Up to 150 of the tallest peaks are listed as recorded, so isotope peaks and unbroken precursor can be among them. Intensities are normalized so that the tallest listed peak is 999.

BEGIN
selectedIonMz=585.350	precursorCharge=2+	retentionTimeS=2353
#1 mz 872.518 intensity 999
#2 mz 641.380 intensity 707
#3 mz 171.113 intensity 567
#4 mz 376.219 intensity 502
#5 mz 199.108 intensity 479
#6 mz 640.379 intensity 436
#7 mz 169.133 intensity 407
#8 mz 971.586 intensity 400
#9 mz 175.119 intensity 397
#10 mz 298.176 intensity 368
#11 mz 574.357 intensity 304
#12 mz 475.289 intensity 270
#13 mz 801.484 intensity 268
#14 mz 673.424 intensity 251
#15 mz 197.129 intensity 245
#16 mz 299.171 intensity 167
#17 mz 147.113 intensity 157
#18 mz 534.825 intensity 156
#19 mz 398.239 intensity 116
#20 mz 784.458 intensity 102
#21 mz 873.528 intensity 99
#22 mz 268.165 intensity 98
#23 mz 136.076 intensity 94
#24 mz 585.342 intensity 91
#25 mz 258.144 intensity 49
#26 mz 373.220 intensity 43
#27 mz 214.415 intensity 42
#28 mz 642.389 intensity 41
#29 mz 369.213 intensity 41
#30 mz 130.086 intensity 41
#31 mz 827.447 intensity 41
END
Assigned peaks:
ion	m/z
y1	147.113
y3	376.219
y4	475.289
y5	574.357
y6	673.424
y7	801.484
y8	872.518
y9	971.586
y10 2+	534.825
b2	199.108
b3	298.176
b4	369.213
y1-NH3	130.086
y2-NH3	258.144
y7-NH3	784.458
a2	171.113
PV-CO internal	169.133
PV internal	197.129
PVA internal	268.165
VAQ internal	299.171
VAQV internal	398.239
y8 isotope	873.528
Best candidate: TPVAQVVVTQK (99%)
Modifications: none
Calculated monoisotopic mass: 1168.6816 Da
Explained intensity: 76%
Bonds covered: 9 of 10
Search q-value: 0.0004
Neutral mass: 1168.685 Da
Stretches of unproven order: T9-Q10

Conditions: Recorded for this sample: organism: Homo sapiens (ancient); material: dental calculus; extract: demineralized, SP3 protein extraction. Digestion protease: trypsin. Which instrument? Q Exactive.